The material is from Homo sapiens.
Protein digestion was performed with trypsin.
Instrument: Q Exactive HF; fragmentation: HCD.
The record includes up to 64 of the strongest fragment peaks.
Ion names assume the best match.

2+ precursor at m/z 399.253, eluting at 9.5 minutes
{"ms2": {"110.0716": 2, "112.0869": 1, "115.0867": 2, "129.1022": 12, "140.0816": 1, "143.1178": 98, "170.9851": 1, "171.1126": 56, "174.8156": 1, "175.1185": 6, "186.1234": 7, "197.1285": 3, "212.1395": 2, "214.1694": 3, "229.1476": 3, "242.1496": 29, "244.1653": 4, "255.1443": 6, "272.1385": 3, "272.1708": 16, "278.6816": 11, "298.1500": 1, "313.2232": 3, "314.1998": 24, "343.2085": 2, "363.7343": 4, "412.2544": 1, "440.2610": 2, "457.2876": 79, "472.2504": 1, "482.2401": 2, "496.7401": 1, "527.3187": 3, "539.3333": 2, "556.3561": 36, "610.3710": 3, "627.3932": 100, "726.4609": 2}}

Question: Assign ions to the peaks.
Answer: 175.12 is y1 +R; 272.17 is y2 +P; 457.29 is y4 +GK; 229.15 is y4^2; 556.36 is y5 +V; 278.68 is y5^2; 627.39 is y6 +A; 314.20 is y6^2; 726.46 is y7 +V; 363.73 is y7^2; 171.11 is b2 +AV; 242.15 is b3 +A; 255.14 is y2-NH3; 440.26 is y4-NH3; 539.33 is y5-NH3; 610.37 is y6-NH3; 143.12 is a2; 186.12 is int(GK); 112.09 is imm(R-NH3)

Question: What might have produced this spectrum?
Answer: AVAVGKPR
Assignment confidence: secure, 99%

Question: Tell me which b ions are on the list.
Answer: b2 and b3.

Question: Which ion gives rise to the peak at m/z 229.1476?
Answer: m/z 229.1476 is assigned as y4^2, that is, the last 4 residues (GKPR), charge 2+.

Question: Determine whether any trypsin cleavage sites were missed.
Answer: Zero missed sites.

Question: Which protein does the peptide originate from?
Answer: Serine/threonine-protein phosphatase PGAM5, mitochondrial (PGAM5, Q96HS1), residues 25 to 32.